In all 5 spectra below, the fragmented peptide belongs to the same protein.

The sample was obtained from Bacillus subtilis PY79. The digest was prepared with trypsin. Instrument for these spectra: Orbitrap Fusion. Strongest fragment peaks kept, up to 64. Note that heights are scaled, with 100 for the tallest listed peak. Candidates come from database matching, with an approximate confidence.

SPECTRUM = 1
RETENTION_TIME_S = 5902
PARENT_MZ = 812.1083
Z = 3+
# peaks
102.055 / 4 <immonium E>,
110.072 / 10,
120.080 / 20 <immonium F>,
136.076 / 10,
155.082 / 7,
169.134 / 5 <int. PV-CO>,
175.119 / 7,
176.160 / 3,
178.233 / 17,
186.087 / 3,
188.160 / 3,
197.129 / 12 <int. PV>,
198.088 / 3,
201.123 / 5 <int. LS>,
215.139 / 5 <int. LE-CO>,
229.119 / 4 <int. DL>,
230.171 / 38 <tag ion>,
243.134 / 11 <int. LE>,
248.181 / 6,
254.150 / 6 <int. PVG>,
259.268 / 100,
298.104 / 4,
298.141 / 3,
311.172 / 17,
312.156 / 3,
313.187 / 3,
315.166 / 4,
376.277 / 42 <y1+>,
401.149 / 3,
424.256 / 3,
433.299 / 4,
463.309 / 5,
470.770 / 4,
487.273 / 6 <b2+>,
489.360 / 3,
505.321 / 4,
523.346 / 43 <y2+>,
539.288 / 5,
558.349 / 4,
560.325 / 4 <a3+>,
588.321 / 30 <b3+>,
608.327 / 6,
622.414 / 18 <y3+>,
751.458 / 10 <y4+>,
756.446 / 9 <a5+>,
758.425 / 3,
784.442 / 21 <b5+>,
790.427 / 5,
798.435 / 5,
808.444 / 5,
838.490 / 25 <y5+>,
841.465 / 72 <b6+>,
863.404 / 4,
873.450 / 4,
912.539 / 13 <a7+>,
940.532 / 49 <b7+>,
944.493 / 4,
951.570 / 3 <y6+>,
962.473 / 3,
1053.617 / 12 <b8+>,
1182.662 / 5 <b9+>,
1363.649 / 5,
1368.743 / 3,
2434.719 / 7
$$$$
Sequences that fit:
#1 [TMT6plex]-EQTPVGVLEADDLSEVFK[TMT6plex] (prob. 99%)

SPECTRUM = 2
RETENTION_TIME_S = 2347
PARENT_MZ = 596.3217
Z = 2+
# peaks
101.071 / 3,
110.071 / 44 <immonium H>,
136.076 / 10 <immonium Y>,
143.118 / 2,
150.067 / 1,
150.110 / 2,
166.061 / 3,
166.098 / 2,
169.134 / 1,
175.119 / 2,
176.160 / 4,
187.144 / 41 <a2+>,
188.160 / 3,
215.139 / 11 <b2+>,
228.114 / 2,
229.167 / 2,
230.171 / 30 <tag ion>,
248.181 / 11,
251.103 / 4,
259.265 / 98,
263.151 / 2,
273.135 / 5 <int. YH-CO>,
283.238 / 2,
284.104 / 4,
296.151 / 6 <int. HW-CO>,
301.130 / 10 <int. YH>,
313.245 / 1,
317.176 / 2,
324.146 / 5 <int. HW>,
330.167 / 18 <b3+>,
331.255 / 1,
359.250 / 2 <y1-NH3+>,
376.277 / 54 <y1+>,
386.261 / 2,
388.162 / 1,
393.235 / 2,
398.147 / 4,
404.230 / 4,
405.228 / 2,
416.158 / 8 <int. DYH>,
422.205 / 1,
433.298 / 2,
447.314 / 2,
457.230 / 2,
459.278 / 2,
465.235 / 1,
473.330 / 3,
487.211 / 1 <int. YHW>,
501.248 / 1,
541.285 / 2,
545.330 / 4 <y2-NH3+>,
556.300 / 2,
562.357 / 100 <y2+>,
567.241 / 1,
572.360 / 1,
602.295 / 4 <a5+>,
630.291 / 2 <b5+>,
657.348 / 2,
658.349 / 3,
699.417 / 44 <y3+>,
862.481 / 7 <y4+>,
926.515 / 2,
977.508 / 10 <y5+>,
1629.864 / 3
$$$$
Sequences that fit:
#1 TIDYHWK[TMT6plex] (prob. 95%)

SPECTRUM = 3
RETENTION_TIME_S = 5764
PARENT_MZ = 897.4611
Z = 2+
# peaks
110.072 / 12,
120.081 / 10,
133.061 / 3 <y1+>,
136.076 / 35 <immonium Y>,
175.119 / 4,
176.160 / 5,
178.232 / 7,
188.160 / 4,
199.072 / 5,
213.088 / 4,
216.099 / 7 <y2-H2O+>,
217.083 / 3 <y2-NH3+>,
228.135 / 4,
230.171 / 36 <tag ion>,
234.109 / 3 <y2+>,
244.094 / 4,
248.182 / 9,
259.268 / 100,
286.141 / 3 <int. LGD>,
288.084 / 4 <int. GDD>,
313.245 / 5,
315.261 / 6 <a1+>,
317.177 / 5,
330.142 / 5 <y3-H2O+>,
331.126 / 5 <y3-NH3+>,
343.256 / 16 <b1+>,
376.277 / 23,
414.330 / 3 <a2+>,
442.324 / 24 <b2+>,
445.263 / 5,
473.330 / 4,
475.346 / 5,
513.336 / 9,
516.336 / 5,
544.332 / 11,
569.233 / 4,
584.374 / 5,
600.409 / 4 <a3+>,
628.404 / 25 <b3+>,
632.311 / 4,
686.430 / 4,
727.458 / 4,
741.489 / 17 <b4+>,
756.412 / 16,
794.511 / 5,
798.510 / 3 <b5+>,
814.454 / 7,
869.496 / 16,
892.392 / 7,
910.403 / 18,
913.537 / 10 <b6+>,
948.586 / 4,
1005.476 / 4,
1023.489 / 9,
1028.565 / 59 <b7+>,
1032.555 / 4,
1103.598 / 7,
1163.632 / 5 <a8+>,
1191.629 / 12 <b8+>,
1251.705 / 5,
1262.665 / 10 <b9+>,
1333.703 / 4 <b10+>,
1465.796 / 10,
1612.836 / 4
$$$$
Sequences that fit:
#1 [TMT6plex]-LVWLGDDYAALNTN (prob. 99%)

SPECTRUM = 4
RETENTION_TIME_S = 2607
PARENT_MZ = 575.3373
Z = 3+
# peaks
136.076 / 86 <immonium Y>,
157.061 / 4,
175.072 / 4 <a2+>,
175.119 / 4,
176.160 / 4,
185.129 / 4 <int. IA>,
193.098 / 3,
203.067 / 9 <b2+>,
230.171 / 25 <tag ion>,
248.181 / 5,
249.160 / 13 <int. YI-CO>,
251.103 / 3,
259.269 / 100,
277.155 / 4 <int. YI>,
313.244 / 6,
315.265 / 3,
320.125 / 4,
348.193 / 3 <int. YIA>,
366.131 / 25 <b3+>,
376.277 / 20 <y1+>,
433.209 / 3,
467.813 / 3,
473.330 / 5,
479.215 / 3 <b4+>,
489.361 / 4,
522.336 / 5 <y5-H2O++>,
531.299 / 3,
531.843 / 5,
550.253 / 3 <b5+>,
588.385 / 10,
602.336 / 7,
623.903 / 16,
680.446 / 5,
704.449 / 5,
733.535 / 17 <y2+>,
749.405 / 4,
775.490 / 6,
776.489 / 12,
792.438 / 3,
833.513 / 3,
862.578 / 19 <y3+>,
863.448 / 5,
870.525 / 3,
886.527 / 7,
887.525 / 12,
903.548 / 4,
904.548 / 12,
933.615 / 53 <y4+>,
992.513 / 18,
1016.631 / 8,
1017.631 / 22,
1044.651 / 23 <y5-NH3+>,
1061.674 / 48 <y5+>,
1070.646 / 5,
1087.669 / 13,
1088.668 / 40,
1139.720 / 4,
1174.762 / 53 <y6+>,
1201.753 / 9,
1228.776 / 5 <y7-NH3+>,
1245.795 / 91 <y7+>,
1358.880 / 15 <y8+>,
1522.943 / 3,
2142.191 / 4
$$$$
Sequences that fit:
#1 SDYIALQAEK[TMT6plex]K[TMT6plex] (prob. 99%)

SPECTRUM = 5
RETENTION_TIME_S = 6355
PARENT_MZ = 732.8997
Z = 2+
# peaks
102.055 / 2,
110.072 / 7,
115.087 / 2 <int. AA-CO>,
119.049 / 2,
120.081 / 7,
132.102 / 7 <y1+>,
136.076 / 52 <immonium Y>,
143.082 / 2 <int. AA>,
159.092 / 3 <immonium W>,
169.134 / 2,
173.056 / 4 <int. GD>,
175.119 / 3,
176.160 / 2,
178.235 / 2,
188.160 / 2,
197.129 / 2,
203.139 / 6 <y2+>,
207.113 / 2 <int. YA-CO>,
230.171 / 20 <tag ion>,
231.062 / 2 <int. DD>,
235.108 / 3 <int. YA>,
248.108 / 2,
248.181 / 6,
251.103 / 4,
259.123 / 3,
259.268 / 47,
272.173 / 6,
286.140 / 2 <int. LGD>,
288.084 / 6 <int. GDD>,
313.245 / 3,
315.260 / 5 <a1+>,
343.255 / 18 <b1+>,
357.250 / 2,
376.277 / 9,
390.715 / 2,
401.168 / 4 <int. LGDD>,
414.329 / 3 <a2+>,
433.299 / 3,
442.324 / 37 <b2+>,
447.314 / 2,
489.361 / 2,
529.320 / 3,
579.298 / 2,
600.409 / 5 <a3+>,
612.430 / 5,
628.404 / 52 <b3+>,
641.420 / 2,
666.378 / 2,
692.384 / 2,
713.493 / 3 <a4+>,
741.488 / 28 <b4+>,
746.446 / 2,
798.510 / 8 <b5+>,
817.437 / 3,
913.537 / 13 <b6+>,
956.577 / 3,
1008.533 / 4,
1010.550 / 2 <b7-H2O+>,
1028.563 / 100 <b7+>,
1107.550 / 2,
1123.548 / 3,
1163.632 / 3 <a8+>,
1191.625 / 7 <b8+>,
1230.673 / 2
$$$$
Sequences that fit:
#1 [TMT6plex]-LVWLGDDYAAL (prob. 99%)

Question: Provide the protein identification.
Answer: Spore coat protein B (cotB, P07789).

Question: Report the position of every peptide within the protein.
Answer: SDYIALQAEKK (47-57), LVWLGDDYAAL (117-127), LVWLGDDYAALNTN (117-130), EQTPVGVLEADDLSEVFK (156-173), TIDYHWK (371-377).

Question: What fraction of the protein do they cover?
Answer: 50 of the 380 residues, or 13%.